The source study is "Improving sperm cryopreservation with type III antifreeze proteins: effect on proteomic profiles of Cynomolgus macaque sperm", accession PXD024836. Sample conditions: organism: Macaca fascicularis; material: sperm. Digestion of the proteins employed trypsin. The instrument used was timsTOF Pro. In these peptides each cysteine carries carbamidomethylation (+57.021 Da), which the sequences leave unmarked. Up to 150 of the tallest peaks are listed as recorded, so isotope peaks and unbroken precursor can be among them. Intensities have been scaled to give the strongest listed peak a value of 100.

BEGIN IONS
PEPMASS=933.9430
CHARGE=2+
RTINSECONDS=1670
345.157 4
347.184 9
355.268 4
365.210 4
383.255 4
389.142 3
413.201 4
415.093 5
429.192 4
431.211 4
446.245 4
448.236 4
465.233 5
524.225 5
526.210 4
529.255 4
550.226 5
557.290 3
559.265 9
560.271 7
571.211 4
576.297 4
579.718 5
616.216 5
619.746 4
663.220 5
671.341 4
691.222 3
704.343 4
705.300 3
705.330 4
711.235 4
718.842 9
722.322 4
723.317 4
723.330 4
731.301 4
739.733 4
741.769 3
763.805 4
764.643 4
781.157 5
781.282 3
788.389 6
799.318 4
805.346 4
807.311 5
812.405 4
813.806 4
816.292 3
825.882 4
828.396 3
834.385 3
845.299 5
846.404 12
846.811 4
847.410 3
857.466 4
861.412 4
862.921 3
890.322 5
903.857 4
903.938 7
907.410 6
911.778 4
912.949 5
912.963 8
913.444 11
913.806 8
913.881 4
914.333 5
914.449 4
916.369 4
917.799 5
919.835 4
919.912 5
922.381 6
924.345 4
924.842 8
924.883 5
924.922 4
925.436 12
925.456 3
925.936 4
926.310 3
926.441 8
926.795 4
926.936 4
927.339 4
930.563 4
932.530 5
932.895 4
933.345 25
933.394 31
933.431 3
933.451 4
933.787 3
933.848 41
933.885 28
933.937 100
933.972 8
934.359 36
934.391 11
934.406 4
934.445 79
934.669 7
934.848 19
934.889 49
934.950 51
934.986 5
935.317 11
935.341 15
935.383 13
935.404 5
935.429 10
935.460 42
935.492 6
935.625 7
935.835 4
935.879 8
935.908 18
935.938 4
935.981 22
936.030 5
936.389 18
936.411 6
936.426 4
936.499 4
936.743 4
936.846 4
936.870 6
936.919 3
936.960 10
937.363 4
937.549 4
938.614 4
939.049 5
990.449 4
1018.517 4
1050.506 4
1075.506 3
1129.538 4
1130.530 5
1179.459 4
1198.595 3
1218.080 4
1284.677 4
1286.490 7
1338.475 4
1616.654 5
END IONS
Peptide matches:
#1 VTTEQYQK(carb)AAEEVEAK: 30%
Measured neutral mass: 1865.871 Da
Annotated peaks:
347.184,y3
446.245,y4
704.343,y6
846.404,y8
718.842,y12++
431.211,b4
559.265,b5
722.322,b6
557.290,y5-H2O
828.396,y8-H2O
413.201,b4-H2O
705.300,b6-NH3
1075.506,b9-NH3
924.922,parent-H2O++
925.436,parent-NH3++
847.410,y8 13C
925.936,parent-NH3++ 13C
926.441,parent-NH3++ 13C2
926.936,parent-NH3++ 13C3